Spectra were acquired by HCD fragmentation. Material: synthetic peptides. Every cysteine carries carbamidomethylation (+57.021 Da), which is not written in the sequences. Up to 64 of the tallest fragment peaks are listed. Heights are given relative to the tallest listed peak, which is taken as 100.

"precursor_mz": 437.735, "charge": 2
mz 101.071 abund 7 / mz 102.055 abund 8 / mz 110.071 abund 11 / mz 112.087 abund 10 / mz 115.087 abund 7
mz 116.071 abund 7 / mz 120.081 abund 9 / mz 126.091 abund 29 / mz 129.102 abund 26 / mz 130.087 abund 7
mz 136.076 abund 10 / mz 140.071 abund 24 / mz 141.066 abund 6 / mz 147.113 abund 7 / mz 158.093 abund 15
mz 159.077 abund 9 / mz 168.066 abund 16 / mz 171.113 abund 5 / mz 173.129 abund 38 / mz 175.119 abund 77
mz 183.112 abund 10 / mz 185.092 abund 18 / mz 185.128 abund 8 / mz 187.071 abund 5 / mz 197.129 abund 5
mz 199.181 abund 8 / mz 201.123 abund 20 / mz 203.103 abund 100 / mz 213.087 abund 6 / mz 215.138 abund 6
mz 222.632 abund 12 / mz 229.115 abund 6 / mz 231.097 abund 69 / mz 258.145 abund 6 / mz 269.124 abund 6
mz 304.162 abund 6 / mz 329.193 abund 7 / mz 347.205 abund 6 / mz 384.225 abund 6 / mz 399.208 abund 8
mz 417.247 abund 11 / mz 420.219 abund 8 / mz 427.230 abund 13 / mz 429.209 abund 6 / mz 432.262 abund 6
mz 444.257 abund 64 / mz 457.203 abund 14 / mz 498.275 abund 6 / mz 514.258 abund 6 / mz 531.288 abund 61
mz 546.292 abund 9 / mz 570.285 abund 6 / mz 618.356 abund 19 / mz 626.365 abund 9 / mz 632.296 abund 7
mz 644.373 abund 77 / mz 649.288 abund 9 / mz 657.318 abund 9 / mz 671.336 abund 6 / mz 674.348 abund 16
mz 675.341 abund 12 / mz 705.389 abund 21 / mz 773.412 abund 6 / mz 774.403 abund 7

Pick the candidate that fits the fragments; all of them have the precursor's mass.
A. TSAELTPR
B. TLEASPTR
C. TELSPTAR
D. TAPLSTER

C

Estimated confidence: high
Fragment annotation:
175.119,y1+
347.205,y3+
444.257,y4+
222.632,y4++
531.288,y5+
644.373,y6+
773.412,y7+
231.097,b2+
158.093,y1-NH3+
329.193,y3-H2O+
427.230,y4-NH3+
514.258,y5-NH3+
626.365,y6-H2O+
213.087,b2-H2O+
203.103,a2+
173.129,int LS-CO
183.112,int LS-H2O
185.092,int SP
201.123,int LS
102.055,imm E
112.087,imm R-NH3